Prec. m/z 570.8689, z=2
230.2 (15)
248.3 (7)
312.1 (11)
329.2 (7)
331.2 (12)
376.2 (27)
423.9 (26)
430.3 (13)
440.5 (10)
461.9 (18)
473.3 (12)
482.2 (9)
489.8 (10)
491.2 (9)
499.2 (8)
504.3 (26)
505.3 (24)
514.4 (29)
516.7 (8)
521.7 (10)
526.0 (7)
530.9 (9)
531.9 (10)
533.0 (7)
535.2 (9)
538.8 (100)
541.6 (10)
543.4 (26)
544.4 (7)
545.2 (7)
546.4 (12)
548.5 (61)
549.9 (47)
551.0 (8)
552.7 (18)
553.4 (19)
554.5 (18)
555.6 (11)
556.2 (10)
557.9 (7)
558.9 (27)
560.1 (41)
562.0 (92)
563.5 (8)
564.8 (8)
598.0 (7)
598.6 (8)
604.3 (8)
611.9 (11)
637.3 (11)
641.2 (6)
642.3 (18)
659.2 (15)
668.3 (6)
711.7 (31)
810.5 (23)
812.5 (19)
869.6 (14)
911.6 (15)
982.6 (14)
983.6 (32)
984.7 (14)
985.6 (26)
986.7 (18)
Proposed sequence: (tmt)-TVIVK(ac)GPR 99%
Calculated mass: 1139.7229 Da; Error: +0.3 ppm; Matched intensity: 24%; Bond coverage: 6 of 7; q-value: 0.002; From protein: Large ribosomal subunit protein uL6 (RPL9, P32969); Location: 24-31; Observed mass: 1139.723 Da; Order taken from the database: P7-R8
Annotated peaks: 312.1 y_3-NH3; 329.2 y_3; 331.2 b_1; 430.3 b_2; 499.2 y_4; 543.4 b_3; 544.4 b_3 isotope; 562.0 precursor-H2O++; 642.3 b_4; 711.7 y_6; 810.5 y_7; 812.5 b_5; 869.6 b_6

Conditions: The biological source of the sample is Homo sapiens. Recorded for this sample: material: cells; health: high grade serous ovarian cancer; extract: acetyl-lysine peptide enrichment (acetylome); multiplexed conditions: cell line pairs (platinum-sensitive and resistant), carboplatin 8 h, 24 h or vehicle, plus bridge channel. The digesting enzyme was trypsin. Fragmentation was carried out by CID, with Orbitrap Fusion as the instrument. Fragment m/z values are accurate only to about 0.5.